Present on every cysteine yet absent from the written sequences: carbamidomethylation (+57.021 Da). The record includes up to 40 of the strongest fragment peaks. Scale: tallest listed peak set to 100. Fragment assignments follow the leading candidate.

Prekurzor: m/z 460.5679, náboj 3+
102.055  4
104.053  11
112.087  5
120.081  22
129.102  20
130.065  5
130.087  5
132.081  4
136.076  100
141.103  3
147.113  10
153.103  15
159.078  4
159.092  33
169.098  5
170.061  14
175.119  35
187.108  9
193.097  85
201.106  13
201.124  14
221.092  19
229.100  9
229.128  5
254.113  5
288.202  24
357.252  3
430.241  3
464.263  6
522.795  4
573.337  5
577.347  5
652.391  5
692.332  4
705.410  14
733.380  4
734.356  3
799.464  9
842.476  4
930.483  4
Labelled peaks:
mz,ion
104.053,immonium M
112.087,immonium R-NH3
120.081,immonium F
136.076,immonium Y
175.119,y1
193.097,a2
201.106,internal-PM-CO
221.092,b2
229.100,internal-PM
288.202,y2
522.795,y9^2+
652.391,y6-NH3
799.464,y7-NH3
930.483,y8-NH3
Sequence: GYDPMFGARPLR (0.90)
Molecular formula: C62H94N18O16S; Precursor error: +0.2 ppm; Bond coverage: 4 of 11; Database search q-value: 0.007; Residues the ladder does not order: G1-Y2, P4-P10

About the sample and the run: Sample origin: Microbacterium sp. Proteins were cut into peptides with trypsin. Mass spectrometer used: Q Exactive HF.